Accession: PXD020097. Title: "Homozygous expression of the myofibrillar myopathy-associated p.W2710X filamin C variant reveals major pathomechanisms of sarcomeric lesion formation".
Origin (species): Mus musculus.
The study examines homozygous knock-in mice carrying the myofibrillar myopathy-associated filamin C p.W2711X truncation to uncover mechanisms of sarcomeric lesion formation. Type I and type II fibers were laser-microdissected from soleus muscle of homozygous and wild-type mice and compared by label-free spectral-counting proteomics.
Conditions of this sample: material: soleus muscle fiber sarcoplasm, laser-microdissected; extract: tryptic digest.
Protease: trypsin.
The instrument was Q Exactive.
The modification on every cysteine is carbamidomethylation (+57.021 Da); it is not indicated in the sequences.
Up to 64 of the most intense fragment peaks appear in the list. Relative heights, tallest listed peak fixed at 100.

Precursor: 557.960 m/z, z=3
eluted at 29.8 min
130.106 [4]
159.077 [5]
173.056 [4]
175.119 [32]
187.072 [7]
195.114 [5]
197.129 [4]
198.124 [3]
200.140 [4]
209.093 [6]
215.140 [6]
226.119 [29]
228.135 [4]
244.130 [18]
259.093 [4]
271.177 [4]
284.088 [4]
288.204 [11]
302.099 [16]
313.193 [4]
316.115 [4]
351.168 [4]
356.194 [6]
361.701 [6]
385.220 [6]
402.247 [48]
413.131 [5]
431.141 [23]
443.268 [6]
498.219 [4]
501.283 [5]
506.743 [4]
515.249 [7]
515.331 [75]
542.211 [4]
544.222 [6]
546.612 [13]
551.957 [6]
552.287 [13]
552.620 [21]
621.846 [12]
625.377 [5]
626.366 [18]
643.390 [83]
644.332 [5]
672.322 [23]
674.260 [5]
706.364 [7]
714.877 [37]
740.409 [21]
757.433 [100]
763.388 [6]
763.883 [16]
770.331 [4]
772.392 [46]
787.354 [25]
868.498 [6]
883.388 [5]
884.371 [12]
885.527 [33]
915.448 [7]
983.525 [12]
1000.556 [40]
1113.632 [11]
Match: KDGEEIDKNQINIR (very high)
Modifications: none
Formula: C69H118N22O26
Share of listed intensity explained: 89%
Backbone bonds with an ion: 12 of 13
Protein's organism: Mus musculus
Identified fragments: 159.08 = int(GE-CO); 173.06 = int(DG); 175.12 = y1; 187.07 = int(GE); 200.14 = int(IN-CO); 226.12 = b2-H2O; 228.14 = int(IN); 244.13 = b2; 259.09 = int(EE); 271.18 = y2-NH3; 284.09 = int(DGE-H2O); 288.20 = y2; 302.10 = int(DGE); 316.12 = int(GEE); 356.19 = int(NQI); 385.22 = y3-NH3; 402.25 = y3; 431.14 = int(DGEE); 443.27 = y7(2+); 515.25 = b9(2+); 515.33 = y4; 542.21 = b5-NH3; 551.96 = p-H2O(3+); 552.29 = p-NH3(3+); 552.62 = p-NH3(3+) iso1; 621.85 = y10(2+); 626.37 = y5-NH3; 643.39 = y5; 644.33 = a6; 672.32 = b6; 706.36 = y12-NH3(2+); 714.88 = y12(2+); 740.41 = y6-NH3; 757.43 = y6; 763.39 = y13-H2O(2+); 763.88 = y13-NH3(2+); 772.39 = y13(2+); 787.35 = b7; 868.50 = y7-NH3; 885.53 = y7; 915.45 = b8; 983.53 = y8-NH3; 1000.56 = y8; 1113.63 = y9